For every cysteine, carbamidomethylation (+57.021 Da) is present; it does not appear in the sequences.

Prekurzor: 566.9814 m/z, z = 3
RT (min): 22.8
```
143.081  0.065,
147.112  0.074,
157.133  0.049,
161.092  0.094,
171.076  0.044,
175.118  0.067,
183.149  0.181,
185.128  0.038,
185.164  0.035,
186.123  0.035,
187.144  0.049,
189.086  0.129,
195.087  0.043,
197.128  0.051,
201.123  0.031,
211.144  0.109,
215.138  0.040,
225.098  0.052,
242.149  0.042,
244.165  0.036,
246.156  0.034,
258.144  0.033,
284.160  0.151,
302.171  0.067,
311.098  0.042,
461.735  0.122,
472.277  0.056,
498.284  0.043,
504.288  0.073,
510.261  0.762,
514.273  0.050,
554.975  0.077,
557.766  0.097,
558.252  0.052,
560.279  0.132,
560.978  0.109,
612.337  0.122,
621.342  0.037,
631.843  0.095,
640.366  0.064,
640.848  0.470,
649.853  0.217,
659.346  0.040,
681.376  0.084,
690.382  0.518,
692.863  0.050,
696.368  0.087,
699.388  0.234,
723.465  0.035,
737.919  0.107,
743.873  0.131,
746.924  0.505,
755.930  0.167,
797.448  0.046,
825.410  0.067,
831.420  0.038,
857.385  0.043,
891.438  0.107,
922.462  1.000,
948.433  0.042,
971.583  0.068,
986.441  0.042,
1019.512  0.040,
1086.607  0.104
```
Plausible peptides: unknown
Observed mass: 1697.922 Da

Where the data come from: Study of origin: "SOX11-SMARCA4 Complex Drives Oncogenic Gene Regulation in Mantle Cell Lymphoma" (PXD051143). The sample was taken from Homo sapiens. Sample details: strain: JVM2; material: nuclear protein extract; genotype: BioID2-SOX11 fusion; treatment: doxycycline 0.1 ug/mL and biotin 50 uM; time: 24 h; extract: streptavidin pull-down of biotinylated proteins. Protease: trypsin. The measurements used Orbitrap Fusion Lumos as the mass spectrometer and HCD for fragmentation.